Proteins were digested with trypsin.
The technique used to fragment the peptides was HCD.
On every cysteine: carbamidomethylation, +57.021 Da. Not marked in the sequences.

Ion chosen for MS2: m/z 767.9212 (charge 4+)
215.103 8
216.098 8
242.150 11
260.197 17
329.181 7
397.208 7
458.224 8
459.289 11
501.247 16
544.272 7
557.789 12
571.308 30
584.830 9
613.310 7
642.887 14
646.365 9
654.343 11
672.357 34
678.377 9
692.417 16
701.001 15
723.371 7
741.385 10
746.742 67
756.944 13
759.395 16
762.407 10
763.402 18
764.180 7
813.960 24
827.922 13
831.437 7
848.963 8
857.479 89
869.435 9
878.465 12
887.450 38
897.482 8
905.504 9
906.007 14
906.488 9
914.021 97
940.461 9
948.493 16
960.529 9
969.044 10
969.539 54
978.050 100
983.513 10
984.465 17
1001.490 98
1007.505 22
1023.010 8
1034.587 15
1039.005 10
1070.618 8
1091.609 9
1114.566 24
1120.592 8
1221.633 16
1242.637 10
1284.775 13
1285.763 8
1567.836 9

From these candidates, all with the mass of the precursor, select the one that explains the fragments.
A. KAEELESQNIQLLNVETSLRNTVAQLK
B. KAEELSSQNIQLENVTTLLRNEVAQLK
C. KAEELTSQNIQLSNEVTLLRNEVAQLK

Option C.

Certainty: very high
Fragment assignments: int. SQ = 216.098, int. IQ = 242.150, y2 = 260.197, b3 = 329.181, b4 = 458.224, y4 = 459.289, b9(2+) = 501.247, b10(2+) = 557.789, b5 = 571.308, b11-NH3(2+) = 613.310, y11(2+) = 642.887, b6-H2O = 654.343, b6 = 672.357, y12(2+) = 692.417, b7-H2O = 741.385, y13(2+) = 756.944, b7 = 759.395, y14(2+) = 813.960, y15-NH3(2+) = 848.963, y15(2+) = 857.479, b8-H2O = 869.435, b8 = 887.450, y16-NH3(2+) = 905.504, y16-NH3(2+)+i = 906.007, y16(2+) = 914.021, y17-H2O(2+) = 969.044, y17-NH3(2+) = 969.539, y17(2+) = 978.050, b9-NH3 = 984.465, b9 = 1001.490, y18(2+) = 1034.587, y9 = 1070.618, y19(2+) = 1091.609, b10 = 1114.566, b11 = 1242.637, y11 = 1284.775